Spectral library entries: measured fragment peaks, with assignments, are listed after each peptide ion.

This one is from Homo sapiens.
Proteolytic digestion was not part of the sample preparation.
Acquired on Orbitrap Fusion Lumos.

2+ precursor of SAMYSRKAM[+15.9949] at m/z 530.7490
1060.490:999 precursor
902.421:581 y7
771.382:575 y6
996.491:326
838.421:218 y7-CH4SO
608.318:179 y5
973.454:161 y8
707.382:135 y6-CH4SO
131.082:128 a2
104.053:114 imm(M)
159.076:104 b2
895.444:92 b8
1042.479:75
498.257:60
166.053:59 y1
544.319:59 y5-CH4SO
290.117:58 b3
824.407:55 b7
245.095:49
455.234:21
1016.253:21
489.745:19
884.408:17 y7-H2O
737.374:16
867.448:16 a8
267.116:16
873.868:15
885.399:14 y7-NH3
521.287:14 y4
420.217:14
237.090:14 y2
452.880:13
365.184:13 y3
591.296:13 y5-NH3
619.986:12
362.655:11
136.076:11 imm(Y)
Confidence: almost certain

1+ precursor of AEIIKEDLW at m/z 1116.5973
314.170:999 b3
201.086:650 b2
799.417:352 b7
129.102:351
690.344:266 y5
486.253:251 internal IKED
242.186:223 internal IK
684.390:197 b6
373.171:170 internal KED
427.254:137 b4
599.340:113
666.382:111 b6-H2O
458.259:107
514.247:104
286.175:97 a3
803.424:91 y6
468.243:79
399.259:78 a4
912.498:74 b8
371.227:66 internal IKE
884.503:66 a8
240.133:64 internal KE-H2O
199.180:62
358.160:54 internal EDL
258.143:53 internal KE
355.160:52 internal KED-H2O
173.092:49 a2
245.076:48 internal ED
672.333:43 y5-H2O
197.164:38
712.420:37
401.165:37
269.149:36
558.238:36
1072.684:34
1029.973:34
353.217:34 internal IKE-H2O
1028.791:34
571.300:34
945.153:33
Confidence: almost certain

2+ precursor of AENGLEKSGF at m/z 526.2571
851.424:999 y8
651.308:461
173.092:407 a2
201.087:373 b2
567.276:331 y5
737.382:273 y7
1032.580:273
947.528:211
749.356:158
673.366:141
1051.700:129
834.398:116 y8-NH3
438.234:112 y4
129.102:111
848.424:109
166.086:104 y1
375.181:103
680.359:96 y6
155.081:88
205.097:76 y2-H2O
120.081:68 imm(F)
182.081:67
270.108:66
240.133:64
375.132:62
1033.491:62
189.087:60
288.118:58
833.411:56 y8-H2O
304.165:56
237.122:53
265.118:53
136.075:52
223.107:51 y2
549.266:49 y5-H2O
343.135:46
764.391:46
836.438:45
1015.479:44
809.383:44
Confidence: almost certain